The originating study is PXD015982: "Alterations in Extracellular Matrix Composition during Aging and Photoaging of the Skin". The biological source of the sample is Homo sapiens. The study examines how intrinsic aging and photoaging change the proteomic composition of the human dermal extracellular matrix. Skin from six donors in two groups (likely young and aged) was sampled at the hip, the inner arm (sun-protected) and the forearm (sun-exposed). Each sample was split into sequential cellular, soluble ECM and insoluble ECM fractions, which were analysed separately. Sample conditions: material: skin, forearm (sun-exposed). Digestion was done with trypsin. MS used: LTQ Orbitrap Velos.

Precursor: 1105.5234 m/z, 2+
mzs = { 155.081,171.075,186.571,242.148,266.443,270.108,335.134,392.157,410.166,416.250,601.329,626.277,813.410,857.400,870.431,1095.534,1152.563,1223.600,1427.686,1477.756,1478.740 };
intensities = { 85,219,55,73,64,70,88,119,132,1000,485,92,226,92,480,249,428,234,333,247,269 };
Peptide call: GENGPTGAVGFAGPQGPDGQP(ox)GVK 0.40
Observed mass: 2209.032 Da
Fragment assignments:
* 155.081 = GP internal
* 171.075 = P(ox)G internal
* 270.108 = GPD internal
* 416.250 = y4
* 601.329 = y6
* 813.410 = y8
* 870.431 = y9
* 1095.534 = y11
* 1152.563 = y12
* 1223.600 = y13
* 1427.686 = y15